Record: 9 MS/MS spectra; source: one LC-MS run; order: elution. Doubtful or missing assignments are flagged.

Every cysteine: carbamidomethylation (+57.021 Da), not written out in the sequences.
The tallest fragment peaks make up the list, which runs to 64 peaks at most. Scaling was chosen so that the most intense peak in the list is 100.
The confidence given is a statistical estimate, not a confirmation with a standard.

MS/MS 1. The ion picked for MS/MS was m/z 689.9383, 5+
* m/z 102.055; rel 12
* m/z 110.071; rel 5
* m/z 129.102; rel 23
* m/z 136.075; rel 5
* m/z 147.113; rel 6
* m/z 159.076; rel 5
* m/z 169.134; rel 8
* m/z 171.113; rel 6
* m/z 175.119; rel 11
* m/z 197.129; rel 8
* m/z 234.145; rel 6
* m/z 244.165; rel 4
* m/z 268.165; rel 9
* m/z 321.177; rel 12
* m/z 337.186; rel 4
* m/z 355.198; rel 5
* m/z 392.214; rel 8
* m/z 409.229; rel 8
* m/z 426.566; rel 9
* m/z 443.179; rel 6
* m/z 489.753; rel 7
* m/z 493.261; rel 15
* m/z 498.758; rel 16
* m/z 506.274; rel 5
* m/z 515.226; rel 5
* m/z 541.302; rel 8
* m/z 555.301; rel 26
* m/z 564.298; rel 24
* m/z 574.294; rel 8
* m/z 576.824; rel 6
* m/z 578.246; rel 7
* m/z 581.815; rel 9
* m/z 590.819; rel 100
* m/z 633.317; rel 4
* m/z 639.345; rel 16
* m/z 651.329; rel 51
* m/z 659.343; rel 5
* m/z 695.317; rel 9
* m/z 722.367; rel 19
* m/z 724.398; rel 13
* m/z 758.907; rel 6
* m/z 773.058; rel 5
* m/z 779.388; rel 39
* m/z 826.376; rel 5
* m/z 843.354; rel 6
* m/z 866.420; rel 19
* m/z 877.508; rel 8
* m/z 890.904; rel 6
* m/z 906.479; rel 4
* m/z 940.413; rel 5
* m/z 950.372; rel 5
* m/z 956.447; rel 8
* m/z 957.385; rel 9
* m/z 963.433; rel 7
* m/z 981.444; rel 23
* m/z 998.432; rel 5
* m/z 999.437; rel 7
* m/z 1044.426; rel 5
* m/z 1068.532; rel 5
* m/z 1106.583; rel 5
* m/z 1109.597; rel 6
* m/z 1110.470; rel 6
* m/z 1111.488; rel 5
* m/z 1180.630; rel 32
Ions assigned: y1 +K = 147.113, y2 +S = 234.145, y3 +S = 321.177, y4 +A = 392.214, y5 +T = 493.261, y6 +A = 564.298, y7 +S = 651.329, y8 +A = 722.367, y9 +G = 779.388, y10 +S = 866.420, y11 +D = 981.444, b10^2+ = 498.758, b11 +L = 1109.597, b11^2+ = 555.301, b12 +A = 1180.630, b12^2+ = 590.819, b13^2+ +P = 639.345, b13^3+ = 426.566, b15^2+ +VA = 724.398, b21^2+ = 1068.532, y1-H2O = 129.102, y7-H2O = 633.317, y11-H2O = 963.433, b10-H2O^2+ = 489.753, b12-H2O^2+ = 581.815, b16-H2O^2+ = 758.907, internal SA = 159.076, internal PV-CO = 169.134, internal GI = 171.113, internal PV = 197.129, internal APV = 268.165, internal PKE-H2O = 337.186, internal PKE = 355.198, internal PTED = 443.179, internal PKEC = 515.226, imm. E = 102.055, imm. H = 110.071
Matches:
- KVDGISHTSALAPVASSPKECPTEDSGASATASSK picked at isotope +2 [high]
Order taken from the database: K1-A10, V14-A15, S16-C21, P22-E24

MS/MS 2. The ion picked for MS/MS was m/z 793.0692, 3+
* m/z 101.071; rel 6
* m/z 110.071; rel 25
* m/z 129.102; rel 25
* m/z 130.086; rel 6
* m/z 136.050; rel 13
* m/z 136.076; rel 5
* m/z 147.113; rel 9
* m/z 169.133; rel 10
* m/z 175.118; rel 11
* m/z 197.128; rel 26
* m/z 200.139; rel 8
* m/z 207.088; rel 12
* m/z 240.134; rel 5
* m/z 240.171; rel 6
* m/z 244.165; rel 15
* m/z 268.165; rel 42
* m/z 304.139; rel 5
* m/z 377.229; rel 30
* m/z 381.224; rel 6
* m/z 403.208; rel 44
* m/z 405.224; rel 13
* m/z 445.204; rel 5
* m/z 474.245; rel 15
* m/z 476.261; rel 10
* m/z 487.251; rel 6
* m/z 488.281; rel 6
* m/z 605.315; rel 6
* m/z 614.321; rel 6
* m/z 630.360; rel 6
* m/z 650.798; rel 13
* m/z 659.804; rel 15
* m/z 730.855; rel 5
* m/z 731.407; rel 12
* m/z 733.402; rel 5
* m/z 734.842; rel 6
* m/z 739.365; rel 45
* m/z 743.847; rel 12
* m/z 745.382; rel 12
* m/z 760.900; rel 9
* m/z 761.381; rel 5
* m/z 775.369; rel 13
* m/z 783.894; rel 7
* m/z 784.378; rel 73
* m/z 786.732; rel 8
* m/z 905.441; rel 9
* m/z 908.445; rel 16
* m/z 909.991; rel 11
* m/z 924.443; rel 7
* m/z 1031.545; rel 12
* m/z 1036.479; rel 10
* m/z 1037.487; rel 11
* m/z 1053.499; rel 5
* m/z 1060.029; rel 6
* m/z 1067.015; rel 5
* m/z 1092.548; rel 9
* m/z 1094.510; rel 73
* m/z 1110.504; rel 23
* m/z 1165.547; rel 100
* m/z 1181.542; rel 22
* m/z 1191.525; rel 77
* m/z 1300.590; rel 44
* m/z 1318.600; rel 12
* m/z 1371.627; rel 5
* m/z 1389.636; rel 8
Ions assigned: y1 +K = 147.113, y2 +P = 244.165, y3 +H = 381.224, y7 = 905.441, y8 +M = 1036.479, y17^2+ = 1060.029, b17^2+ = 1067.015, y1-H2O = 129.102, y1-NH3 = 130.086, y12-H2O^2+ = 730.855, b2-H2O = 240.134, b10-H2O^2+ = 605.315, parent-H2O^3+ = 786.732, imm. Q = 101.071, imm. H = 110.071, y8 M+1 = 1037.487
Matches:
- EKENIRQEISIMNCLHHPK picked at isotope +1 [fairly high]
Order taken from the database: E1-K2, E3-I11, N13-H16

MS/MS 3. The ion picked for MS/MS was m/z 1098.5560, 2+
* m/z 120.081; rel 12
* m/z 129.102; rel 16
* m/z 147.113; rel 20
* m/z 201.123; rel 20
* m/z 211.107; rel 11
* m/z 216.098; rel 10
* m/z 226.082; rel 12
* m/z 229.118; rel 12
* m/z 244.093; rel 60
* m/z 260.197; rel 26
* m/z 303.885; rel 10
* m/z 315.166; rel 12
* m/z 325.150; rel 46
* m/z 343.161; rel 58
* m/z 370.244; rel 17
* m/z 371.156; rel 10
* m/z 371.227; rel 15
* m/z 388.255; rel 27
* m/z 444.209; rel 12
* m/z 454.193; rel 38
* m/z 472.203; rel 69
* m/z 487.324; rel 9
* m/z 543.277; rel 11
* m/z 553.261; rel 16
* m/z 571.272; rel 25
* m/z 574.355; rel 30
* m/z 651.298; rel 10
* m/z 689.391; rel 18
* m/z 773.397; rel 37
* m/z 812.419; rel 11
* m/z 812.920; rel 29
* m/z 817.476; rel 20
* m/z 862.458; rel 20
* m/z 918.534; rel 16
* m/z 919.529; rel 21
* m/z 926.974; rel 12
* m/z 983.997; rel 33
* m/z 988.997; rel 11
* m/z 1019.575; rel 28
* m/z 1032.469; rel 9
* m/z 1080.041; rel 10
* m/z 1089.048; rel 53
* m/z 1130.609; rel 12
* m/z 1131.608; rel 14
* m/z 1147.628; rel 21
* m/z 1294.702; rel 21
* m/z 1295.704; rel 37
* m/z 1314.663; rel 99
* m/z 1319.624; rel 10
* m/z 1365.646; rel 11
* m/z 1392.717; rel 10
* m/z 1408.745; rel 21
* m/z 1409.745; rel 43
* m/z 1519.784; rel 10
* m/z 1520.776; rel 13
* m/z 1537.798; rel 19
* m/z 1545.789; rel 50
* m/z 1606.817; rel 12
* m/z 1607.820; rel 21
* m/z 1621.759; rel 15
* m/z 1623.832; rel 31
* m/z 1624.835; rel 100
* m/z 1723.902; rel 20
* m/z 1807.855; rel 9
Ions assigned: y1 +K = 147.113, y2 +L = 260.197, y3 +Q = 388.255, y4 +V = 487.324, y5 +S = 574.355, y6 +D = 689.391, y7 +K = 817.476, y8 +T = 918.534, y9 +T = 1019.575, y10 +Q = 1147.628, y11 +F = 1294.702, y12 +N(deam) = 1409.745, y13 +Q = 1537.798, y14 +S = 1624.835, y14^2+ = 812.920, y15 +V = 1723.902, y15^2+ = 862.458, y16^2+ +E = 926.974, y17^2+ +N = 983.997, b2 +EV = 229.118, b3 +N = 343.161, b4 +E = 472.203, b5 +V = 571.272, b14 = 1621.759, b16 +SV = 1807.855, y1-H2O = 129.102, y3-H2O = 370.244, y3-NH3 = 371.227, y10-NH3 = 1130.609, y12-NH3 = 1392.717, y13-H2O = 1519.784, y13-NH3 = 1520.776, y14-H2O = 1606.817, y14-NH3 = 1607.820, b2-H2O = 211.107, b3-H2O = 325.150, b4-H2O = 454.193, b5-H2O = 553.261, a2 = 201.123, a3 = 315.166, a4 = 444.209, a5 = 543.277, parent-H2O^2+ = 1089.048, internal SQ = 216.098, internal NE-H2O = 226.082, internal NE = 244.093, imm. F = 120.081, y10-NH3 M+1 = 1131.608, y11 M+1 = 1295.704
Matches:
- EVNEVSQN(deam)FQTTKDSVQLK picked at isotope +1 [low]
- EVNEVSQNFQTTKDSVQLK picked at isotope +2 [very low]
- EVNEVSQ(deam)NFQTTKDSVQLK picked at isotope +1 [very low]

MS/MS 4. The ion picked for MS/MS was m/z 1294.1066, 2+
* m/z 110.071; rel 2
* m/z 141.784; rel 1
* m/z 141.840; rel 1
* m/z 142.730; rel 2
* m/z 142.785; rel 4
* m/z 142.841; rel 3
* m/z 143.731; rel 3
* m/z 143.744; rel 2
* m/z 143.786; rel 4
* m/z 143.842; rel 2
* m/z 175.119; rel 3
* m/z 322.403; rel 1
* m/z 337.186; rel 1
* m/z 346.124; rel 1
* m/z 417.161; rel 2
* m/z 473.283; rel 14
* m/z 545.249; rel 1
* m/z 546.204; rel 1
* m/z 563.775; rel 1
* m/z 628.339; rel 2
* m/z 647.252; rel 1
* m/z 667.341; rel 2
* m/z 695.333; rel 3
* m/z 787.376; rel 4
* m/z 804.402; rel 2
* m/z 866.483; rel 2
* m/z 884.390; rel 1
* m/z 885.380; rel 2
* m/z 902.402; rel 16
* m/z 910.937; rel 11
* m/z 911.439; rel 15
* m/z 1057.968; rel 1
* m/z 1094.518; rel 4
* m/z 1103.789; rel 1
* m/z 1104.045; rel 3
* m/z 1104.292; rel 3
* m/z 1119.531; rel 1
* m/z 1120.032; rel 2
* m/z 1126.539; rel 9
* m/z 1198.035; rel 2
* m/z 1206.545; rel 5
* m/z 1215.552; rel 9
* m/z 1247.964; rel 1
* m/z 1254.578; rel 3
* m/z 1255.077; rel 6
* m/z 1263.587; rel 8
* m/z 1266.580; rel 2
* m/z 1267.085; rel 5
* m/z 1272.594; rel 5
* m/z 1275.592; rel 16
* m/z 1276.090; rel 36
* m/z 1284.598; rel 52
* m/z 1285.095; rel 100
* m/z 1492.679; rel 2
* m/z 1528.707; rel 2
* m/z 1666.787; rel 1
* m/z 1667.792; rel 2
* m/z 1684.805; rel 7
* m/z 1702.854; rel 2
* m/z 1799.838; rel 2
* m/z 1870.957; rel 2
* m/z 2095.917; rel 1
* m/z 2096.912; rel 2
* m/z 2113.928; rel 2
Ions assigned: y1 +R = 175.119, y4 +NIA = 473.283, y10 = 1094.518, y14 = 1528.707, y15 +R = 1684.805, y16 +D = 1799.838, b4 = 545.249, b6 +LE = 787.376, b7 +D = 902.402, b12 = 1492.679, b18 = 2113.928, b21^2+ +NIA = 1206.545, y15-H2O = 1666.787, y15-NH3 = 1667.792, b7-H2O = 884.390, b7-NH3 = 885.380, b18-H2O = 2095.917, b18-NH3 = 2096.912, b21-NH3^2+ = 1198.035, parent-H2O^2+ = 1284.598, parent-NH3^2+ = 1285.095
Matches:
- QMRELEDRFASEASGYQDNIAR picked at isotope +1 [fairly high]
Order taken from the database: Q1-E4, L5-E6, F9-E12, A13-D18, N19-A21

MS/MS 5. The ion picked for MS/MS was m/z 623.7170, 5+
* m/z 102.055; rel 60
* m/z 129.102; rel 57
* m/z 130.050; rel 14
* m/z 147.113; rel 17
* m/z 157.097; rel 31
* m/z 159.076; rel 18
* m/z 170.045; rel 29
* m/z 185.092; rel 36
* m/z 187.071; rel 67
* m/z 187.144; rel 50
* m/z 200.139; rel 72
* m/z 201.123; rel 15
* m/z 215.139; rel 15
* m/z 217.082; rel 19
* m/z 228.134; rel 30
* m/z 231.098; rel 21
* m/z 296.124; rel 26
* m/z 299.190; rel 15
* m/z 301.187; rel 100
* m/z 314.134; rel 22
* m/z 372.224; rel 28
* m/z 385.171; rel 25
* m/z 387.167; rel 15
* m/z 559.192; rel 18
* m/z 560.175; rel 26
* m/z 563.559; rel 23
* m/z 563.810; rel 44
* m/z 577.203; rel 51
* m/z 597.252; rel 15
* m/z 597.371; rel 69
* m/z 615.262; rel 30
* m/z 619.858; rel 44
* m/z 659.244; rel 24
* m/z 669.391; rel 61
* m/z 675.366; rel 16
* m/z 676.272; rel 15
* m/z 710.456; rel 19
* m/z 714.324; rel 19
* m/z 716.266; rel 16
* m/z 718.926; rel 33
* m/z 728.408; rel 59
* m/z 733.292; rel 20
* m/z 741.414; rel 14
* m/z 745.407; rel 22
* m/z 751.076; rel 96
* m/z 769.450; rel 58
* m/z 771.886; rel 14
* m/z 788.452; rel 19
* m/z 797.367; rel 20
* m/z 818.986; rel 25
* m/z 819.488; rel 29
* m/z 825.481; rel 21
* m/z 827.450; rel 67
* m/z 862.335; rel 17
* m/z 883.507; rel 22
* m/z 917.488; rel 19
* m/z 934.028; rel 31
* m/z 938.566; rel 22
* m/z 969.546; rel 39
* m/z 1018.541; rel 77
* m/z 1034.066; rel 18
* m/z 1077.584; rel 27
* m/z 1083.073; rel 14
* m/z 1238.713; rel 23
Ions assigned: y1 +K = 147.113, y3 +PG = 301.187, y4 +A = 372.224, y6 +PK = 597.371, y6^2+ = 299.190, y7 +I = 710.456, y8 +D = 825.481, y9 +L = 938.566, y12 +GDK = 1238.713, y12^2+ = 619.858, y13^2+ +V = 669.391, y14^2+ +V = 718.926, y15^2+ +T = 769.450, y16^2+ +V = 818.986, y17^2+ +E = 883.507, y18^2+ +T = 934.028, y19^2+ +A = 969.546, y20^2+ +E = 1034.066, y21^2+ +S = 1077.584, y22^3+ +P = 751.076, b6 = 577.203, b7 +V = 676.272, b8 +G = 733.292, b9 +E = 862.335, y1-H2O = 129.102, b6-H2O = 559.192, b6-NH3 = 560.175, b7-NH3 = 659.244, b8-NH3 = 716.266, internal GV = 157.097, internal SA = 159.076, internal PS = 185.092, internal GE = 187.071, internal KA = 200.139, internal VT = 201.123, internal SE = 217.082, internal AGV = 228.134, internal TE = 231.098, internal EPS-H2O = 296.124, internal EPS = 314.134, internal PSEA = 385.171, internal PSEATE = 615.262, imm. E = 102.055, y16^2+ M+1 = 819.488
Matches:
- CSNSAGVGEPSEATEVTVVGDKLDIPKAPGK picked at isotope +2 [high]
Order taken from the database: C1-G6, G20-K22, P26-K27, P29-G30

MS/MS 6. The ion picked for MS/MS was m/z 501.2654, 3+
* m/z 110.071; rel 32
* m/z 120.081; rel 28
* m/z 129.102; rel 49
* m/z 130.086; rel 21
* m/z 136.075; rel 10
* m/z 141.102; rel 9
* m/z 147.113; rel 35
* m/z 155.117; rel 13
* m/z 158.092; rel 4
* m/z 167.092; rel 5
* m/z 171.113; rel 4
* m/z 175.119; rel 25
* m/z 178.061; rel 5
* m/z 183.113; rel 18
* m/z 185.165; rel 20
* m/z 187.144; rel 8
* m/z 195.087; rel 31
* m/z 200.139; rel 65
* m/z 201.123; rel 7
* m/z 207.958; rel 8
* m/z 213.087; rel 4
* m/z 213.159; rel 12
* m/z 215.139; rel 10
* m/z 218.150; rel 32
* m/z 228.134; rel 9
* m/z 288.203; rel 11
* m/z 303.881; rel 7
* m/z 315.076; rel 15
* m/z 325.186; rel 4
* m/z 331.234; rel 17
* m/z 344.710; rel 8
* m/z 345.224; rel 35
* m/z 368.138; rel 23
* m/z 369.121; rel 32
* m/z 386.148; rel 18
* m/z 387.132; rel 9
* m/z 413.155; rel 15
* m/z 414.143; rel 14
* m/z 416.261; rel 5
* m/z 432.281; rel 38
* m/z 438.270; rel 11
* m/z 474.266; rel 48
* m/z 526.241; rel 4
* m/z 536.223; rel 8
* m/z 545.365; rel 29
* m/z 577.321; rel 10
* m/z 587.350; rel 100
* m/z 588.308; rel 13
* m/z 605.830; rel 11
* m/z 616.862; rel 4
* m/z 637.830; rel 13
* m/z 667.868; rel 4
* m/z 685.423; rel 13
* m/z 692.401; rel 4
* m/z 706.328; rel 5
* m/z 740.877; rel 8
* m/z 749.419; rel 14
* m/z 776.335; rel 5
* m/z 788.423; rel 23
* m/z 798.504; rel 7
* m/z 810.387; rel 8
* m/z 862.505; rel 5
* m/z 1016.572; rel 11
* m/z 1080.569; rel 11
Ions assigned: y1 +K = 147.113, y2 +A = 218.150, y3 +L = 331.234, y4 +T = 432.281, y5 +I = 545.365, y6 +M(ox) = 692.401, y7 +G = 749.419, y8 +L = 862.505, y9 +W(diox) = 1080.569, y11^2+ +GH = 637.830, b2 +NL = 228.134, b7 = 810.387, y1-H2O = 129.102, y1-NH3 = 130.086, y2-NH3 = 201.123, y7-CH4SO = 685.423, y8-CH4SO = 798.504, y9-CH4SO = 1016.572, y11-CH4SO^2+ = 605.830, a2 = 200.139, internal GHW(diox) = 413.155, internal LGHW(diox) = 526.241, imm. H = 110.071
Matches:
- NLGHW(diox)LGM(ox)ITLAK [fairly high]
Order taken from the database: N1-L2, G3-H4

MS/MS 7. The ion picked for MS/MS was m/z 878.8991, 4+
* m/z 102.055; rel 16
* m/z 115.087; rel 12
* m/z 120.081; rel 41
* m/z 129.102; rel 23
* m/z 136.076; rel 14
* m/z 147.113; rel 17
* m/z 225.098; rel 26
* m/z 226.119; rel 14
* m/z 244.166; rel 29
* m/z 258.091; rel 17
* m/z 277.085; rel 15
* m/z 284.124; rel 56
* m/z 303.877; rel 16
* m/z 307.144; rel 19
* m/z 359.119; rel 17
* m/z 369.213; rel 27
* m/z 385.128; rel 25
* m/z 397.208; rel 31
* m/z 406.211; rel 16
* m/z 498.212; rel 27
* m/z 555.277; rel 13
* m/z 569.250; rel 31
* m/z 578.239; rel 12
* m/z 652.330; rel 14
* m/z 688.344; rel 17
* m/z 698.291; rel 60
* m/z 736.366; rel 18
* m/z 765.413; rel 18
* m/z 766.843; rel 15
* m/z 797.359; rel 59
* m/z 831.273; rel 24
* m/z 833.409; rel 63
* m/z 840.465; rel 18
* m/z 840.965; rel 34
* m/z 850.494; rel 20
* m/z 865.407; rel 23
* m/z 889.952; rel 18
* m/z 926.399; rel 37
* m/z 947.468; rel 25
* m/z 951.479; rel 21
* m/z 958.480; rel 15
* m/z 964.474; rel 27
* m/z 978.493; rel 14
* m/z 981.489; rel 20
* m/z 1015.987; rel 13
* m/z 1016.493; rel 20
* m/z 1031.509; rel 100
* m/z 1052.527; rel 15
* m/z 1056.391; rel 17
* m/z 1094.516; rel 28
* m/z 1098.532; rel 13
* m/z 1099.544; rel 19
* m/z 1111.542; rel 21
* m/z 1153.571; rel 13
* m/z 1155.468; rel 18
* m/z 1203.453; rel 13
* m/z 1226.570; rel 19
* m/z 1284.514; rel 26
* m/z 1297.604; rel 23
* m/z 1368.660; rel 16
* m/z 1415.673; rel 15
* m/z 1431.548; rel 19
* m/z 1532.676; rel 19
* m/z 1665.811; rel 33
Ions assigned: y1 +K = 147.113, y13 = 1532.676, y13^2+ = 766.843, y17^3+ = 652.330, y20^2+ +GPS = 1098.532, b7 = 831.273, b9 +PQ = 1056.391, b10 +F = 1203.453, y1-H2O = 129.102, imm. E = 102.055, imm. F = 120.081
Matches:
- AHMEDSCPQFLGPSPLVIPM(ox)NHETDVNFQGK picked at isotope +1 [low]

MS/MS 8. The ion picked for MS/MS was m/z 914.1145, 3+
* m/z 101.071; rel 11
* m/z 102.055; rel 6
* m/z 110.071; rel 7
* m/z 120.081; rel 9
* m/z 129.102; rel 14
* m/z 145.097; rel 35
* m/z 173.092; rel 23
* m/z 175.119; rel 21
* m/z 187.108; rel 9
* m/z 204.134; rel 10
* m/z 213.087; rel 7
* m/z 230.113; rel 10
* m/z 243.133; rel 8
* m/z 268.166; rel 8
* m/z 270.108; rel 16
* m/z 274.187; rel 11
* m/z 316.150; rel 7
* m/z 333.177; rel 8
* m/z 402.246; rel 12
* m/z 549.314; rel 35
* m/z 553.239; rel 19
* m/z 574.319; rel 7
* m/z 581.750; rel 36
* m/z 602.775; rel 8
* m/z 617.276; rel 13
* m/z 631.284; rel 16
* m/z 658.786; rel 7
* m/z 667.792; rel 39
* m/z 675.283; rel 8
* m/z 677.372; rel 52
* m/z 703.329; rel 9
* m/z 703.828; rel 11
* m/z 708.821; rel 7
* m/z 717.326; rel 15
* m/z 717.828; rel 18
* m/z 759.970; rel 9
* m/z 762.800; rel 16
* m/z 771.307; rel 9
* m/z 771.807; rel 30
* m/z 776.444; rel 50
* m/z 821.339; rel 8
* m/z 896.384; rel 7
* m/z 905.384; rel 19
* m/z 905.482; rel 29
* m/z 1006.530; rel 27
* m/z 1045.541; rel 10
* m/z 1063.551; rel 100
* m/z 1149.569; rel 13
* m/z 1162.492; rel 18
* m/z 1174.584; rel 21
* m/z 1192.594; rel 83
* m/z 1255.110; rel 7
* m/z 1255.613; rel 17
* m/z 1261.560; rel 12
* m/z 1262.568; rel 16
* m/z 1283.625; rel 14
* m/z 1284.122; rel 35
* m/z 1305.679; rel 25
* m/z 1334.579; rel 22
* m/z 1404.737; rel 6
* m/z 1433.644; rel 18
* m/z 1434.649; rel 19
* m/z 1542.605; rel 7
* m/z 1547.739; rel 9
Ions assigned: y1 +R = 175.119, y2 +V = 274.187, y3 +Q = 402.246, y4 +F = 549.314, y5 +Q = 677.372, y6 +V = 776.444, y7 +E = 905.482, y8 +T = 1006.530, y9 +G = 1063.551, y10 +E = 1192.594, y11 +I = 1305.679, y12 +V = 1404.737, y21^2+ = 1255.110, y22^2+ +G = 1283.625, b2 +TA = 173.092, b3 +G = 230.113, b12 = 1334.579, b12^2+ = 667.792, b13 +V = 1433.644, b13^2+ = 717.326, y9-H2O = 1045.541, y10-H2O = 1174.584, b12-H2O^2+ = 658.786, a2 = 145.097, internal PD = 213.087, internal IE = 243.133, internal GPD = 270.108, internal VTD = 316.150, imm. Q = 101.071, imm. E = 102.055, imm. F = 120.081, b13^2+ M+1 = 717.828, y21^2+ M+1 = 1255.613, y22^2+ M+1 = 1284.122, b13 M+1 = 1434.649
Matches:
- TAGPDCNFRVTDVIEGTEVQFQVR picked at isotope +2 [high]
Order taken from the database: T1-A2, P4-D12

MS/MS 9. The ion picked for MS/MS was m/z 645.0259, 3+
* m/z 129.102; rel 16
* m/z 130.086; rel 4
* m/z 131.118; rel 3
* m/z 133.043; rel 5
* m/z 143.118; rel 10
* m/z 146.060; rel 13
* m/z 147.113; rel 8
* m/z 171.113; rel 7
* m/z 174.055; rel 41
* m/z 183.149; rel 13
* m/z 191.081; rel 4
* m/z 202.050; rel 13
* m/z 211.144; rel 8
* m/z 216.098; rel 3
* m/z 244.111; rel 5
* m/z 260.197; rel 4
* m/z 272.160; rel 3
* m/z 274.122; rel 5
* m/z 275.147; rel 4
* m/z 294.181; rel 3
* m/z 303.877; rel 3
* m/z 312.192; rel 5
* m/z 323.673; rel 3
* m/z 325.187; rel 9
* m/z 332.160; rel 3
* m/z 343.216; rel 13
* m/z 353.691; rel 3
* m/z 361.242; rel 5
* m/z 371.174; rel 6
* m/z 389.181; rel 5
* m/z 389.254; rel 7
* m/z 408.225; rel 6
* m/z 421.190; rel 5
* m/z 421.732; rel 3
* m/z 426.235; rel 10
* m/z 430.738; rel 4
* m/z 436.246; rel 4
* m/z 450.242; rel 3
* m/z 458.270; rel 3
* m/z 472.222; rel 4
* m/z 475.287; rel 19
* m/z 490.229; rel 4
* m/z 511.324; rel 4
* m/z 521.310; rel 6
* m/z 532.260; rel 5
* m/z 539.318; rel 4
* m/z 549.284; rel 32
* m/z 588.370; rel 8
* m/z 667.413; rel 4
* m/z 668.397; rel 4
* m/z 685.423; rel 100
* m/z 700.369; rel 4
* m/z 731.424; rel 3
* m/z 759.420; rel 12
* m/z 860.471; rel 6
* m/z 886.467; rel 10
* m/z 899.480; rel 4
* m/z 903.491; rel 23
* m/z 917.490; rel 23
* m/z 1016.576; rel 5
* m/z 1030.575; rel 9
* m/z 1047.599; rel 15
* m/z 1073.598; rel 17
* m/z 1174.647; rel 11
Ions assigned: y1 +K = 147.113, y2 +L = 260.197, y3 +T = 361.242, y4 +N = 475.287, y5 +I = 588.370, y6 +P = 685.423, y6^2+ = 343.216, y7 +W(diox) = 903.491, y8 +L = 1016.576, y9 +G = 1073.598, y10 +T = 1174.647, b3 +KFI = 389.254, b4 +C = 549.284, b4^2+ = 275.147, b5^2+ +P = 323.673, b6 +L = 759.420, b7 +T = 860.471, b7^2+ = 430.738, b8 +G = 917.490, b9 +L = 1030.575, y1-H2O = 129.102, y1-NH3 = 130.086, y6-H2O = 667.413, y6-NH3 = 668.397, y7-NH3 = 886.467, b4-NH3 = 532.260, b7-H2O^2+ = 421.732, b8-H2O = 899.480, b8-H2O^2+ = 450.242, a6 = 731.424, internal GL-CO = 143.118, internal GL = 171.113, internal PL-CO = 183.149, internal PL = 211.144, internal NT = 216.098, internal LTG = 272.160, internal IC = 274.122, internal PLT-H2O = 294.181, internal PLT = 312.192, internal PIN = 325.187, internal LW(diox) = 332.160, internal ICP = 371.174, internal GLW(diox) = 389.181, internal FIC = 421.190, internal PINT = 426.235, internal CPLT = 472.222, internal TGLW(diox) = 490.229, internal PINTL = 539.318, internal PLTGLW(diox) = 700.369, imm. C(cam) = 133.043
Matches:
- KFICPLTGLW(diox)PINTLK [fairly high]
Order taken from the database: K1-I3

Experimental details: The sample analysed here came from Homo sapiens. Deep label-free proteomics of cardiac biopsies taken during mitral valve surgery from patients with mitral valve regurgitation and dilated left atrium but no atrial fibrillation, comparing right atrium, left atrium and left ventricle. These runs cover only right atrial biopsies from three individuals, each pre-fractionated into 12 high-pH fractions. Experimental condition: material: right atrium biopsy; clinical group: mitral valve regurgitation; fraction: 7. Protease used: trypsin. Fragmentation by HCD; spectra measured on Q Exactive.